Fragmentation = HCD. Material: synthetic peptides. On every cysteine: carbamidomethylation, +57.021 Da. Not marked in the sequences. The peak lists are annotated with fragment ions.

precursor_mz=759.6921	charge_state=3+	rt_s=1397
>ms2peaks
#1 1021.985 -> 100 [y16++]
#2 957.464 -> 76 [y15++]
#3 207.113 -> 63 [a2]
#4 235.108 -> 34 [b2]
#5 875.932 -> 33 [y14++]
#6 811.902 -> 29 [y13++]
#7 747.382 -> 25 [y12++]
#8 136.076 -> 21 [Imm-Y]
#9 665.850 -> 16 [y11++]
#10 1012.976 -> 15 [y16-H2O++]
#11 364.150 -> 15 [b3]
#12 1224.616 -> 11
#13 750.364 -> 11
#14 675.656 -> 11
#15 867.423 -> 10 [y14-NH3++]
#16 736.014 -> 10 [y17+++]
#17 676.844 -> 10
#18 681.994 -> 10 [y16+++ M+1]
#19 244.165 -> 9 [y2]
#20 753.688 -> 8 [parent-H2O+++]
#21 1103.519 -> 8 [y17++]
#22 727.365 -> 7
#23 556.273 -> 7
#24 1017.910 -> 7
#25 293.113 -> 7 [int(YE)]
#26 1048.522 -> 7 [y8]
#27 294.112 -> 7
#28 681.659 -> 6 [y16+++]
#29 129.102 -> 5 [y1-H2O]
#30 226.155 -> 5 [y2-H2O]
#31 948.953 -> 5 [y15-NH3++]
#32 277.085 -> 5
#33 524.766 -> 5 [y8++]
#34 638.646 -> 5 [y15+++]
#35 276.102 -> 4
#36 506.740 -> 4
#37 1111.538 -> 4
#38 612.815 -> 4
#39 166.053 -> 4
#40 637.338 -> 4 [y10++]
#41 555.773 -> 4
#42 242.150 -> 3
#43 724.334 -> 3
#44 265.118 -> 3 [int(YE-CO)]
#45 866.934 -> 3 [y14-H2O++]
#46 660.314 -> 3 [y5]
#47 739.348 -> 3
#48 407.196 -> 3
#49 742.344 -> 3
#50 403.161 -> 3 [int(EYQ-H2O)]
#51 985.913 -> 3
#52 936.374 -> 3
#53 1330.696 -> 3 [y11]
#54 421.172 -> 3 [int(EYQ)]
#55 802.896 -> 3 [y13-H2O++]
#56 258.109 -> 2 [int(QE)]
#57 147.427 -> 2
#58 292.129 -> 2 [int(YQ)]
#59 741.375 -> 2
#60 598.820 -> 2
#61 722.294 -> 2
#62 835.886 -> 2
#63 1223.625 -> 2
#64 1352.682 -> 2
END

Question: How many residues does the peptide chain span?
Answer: Residues: 18.

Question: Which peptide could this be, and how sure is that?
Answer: AYEYQEYGPKPYKCQQPK
Assignment confidence: 0.99